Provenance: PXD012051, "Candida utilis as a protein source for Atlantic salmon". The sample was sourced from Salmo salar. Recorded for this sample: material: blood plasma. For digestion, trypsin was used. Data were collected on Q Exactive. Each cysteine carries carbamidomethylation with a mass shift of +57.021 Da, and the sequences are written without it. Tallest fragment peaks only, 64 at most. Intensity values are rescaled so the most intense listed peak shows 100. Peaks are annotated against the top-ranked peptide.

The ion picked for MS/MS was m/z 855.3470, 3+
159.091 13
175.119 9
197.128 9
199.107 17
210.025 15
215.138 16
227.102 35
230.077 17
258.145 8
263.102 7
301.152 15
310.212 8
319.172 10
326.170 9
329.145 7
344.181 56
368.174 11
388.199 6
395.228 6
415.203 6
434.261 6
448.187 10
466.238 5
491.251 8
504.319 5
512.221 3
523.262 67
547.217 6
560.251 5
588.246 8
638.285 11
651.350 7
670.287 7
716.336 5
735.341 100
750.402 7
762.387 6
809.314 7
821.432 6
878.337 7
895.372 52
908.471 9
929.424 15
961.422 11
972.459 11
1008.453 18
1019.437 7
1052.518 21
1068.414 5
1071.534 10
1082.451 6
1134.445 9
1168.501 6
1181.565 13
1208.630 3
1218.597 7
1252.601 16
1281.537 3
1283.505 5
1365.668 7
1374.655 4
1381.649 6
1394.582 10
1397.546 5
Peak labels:
y1 +R	175.119
y3 +SG	319.172
y4 +F	466.238
y5 +G	523.262
y6 +D	638.285
y7 +P	735.341
y7^2+	368.174
y8 +C	895.372
y8^2+	448.187
y9 +L	1008.453
y10 +C	1168.501
y11 +D	1283.505
b3 +N[Deamidated]GG	230.077
b4 +V	329.145
b6 +CV	588.246
b7 +K	716.336
b10 +DGM	1019.437
b11 +D	1134.445
b12 +F	1281.537
y8-17	878.337
a4	301.152
a6	560.251
int DF	263.102
int CVK	388.199
Candidate peptides:
1. N[Deamidated]GGVCVKDGMDFDCLCPDGFSGR | 98%
Mods: deamidation on N1 | Calculated monoisotopic mass: 2563.0236 Da | Explained intensity: 49% | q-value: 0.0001 | Protein match: trypsin (habp2, A0A1S3N3C0) | Position in protein: 167-189 | Residues whose order the peaks leave open: N1-G3, C5-V6, D8-M10, S21-G22